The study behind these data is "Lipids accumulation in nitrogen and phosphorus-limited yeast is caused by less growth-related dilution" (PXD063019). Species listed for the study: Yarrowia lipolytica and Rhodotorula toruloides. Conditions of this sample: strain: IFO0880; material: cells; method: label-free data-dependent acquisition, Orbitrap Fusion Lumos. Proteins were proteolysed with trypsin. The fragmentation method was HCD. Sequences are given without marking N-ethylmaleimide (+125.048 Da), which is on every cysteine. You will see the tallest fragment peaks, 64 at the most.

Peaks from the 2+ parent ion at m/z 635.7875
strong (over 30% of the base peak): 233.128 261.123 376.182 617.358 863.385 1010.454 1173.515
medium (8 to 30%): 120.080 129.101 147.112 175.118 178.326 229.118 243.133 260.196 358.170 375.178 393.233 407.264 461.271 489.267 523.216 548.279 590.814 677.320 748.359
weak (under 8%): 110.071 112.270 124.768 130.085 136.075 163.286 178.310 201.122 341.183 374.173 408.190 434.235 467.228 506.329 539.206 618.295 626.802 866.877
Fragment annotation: 175.118 y1 +R; 434.235 y4 +GTT; 548.279 y5 +N; 677.320 y6 +E; 748.359 y7 +A; 863.385 y8 +D; 1010.454 y9 +F; 1173.515 y10 +Y; 261.123 b2 +PY; 408.190 b3 +F; 523.216 b4 +D; 233.128 a2; 120.080 imm(F); 136.075 imm(Y)
Leading candidate: PYFDAENGTTR [0.99]
Modifications: none
Formula: C55H79N15O20
Precursor error: -1.7 ppm
Share of listed intensity explained: 54%
Cleavages seen: 8 of 10
From protein: Putative TfdA family taurine dioxygenase (FGENESH: predicted gene_16.78, A0A0K3CV70)
Protein positions: 380-390
Taxon: Rhodotorula toruloides
Neutral mass: 1269.560 Da